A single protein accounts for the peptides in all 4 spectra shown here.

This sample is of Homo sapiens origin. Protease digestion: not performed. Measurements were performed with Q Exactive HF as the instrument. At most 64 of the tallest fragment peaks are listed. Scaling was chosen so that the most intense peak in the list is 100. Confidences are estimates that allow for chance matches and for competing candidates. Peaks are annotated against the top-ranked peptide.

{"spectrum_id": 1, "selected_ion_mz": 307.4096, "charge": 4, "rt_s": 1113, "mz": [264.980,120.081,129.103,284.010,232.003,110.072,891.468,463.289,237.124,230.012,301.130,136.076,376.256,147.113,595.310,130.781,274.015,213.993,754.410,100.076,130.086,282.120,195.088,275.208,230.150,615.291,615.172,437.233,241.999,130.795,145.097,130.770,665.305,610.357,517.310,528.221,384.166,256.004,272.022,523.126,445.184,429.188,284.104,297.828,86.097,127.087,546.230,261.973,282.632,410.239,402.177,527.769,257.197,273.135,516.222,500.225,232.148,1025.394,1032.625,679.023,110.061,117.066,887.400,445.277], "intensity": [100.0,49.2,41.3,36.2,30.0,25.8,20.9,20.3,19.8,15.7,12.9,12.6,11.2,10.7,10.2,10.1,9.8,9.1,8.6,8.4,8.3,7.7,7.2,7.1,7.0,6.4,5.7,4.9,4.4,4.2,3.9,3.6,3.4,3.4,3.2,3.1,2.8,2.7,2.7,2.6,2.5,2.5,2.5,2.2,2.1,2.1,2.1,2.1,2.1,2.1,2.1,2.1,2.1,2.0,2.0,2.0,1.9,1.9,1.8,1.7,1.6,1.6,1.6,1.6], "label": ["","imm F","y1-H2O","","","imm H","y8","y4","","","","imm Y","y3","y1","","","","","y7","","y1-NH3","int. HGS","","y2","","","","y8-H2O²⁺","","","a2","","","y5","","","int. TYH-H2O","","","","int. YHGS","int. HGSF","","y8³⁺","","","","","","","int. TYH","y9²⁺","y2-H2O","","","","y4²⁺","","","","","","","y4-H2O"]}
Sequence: ATYHGSFSTKK (confidence 99%)

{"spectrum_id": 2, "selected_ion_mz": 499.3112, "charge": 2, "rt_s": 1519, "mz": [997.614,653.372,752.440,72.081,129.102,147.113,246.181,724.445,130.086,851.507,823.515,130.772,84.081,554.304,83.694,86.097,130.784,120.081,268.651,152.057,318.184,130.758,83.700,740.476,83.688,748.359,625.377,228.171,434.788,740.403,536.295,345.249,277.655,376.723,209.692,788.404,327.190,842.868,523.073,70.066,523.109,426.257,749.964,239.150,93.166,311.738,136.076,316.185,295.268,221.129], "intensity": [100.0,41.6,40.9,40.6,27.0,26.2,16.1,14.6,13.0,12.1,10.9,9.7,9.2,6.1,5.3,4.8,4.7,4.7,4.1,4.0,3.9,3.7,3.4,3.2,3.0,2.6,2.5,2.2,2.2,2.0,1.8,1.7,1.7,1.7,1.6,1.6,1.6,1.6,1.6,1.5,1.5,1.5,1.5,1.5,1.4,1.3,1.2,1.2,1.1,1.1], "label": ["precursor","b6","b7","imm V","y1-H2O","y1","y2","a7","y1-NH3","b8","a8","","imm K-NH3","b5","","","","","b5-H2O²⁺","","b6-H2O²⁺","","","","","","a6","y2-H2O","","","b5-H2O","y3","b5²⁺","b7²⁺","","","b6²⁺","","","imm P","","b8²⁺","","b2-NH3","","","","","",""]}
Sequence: VRNPSVVVK (confidence 99%)

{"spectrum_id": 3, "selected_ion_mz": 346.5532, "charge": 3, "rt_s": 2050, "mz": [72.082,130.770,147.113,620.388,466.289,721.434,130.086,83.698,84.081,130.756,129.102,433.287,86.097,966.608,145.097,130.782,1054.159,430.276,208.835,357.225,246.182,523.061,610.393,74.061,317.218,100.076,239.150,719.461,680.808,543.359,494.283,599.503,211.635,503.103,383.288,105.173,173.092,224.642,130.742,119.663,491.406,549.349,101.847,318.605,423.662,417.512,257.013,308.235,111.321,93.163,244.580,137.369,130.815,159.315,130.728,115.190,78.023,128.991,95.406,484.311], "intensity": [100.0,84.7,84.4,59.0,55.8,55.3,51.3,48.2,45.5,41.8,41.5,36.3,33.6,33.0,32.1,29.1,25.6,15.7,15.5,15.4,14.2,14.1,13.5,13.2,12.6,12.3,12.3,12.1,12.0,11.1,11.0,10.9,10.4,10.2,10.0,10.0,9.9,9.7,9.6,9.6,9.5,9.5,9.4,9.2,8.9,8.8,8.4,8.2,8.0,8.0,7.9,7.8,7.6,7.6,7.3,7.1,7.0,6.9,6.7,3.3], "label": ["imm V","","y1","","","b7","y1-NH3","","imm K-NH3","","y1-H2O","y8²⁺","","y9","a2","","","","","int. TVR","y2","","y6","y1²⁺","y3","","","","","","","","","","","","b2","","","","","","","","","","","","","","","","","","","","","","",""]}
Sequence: ATVRPPVAVK (confidence 99%)

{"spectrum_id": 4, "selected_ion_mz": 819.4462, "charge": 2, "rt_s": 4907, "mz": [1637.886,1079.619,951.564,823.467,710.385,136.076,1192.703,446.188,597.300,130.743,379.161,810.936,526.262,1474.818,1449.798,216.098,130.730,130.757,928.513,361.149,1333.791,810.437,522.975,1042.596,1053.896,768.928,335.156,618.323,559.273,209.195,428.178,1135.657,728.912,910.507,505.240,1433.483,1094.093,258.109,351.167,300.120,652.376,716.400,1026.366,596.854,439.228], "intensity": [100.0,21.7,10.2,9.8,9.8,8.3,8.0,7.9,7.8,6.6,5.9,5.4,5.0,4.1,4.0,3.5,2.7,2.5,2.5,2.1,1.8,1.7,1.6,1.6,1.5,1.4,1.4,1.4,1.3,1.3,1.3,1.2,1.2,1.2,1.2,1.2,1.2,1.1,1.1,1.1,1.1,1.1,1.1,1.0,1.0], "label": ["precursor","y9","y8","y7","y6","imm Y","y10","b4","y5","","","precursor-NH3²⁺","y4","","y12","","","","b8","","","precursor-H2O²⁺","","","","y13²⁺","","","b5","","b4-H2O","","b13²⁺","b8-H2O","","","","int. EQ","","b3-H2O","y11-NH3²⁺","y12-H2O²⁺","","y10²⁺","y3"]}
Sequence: TSEQIQKLLASTRY (confidence 99%)

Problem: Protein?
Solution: Collagen alpha-3(VI) chain (COL6A3, P12111).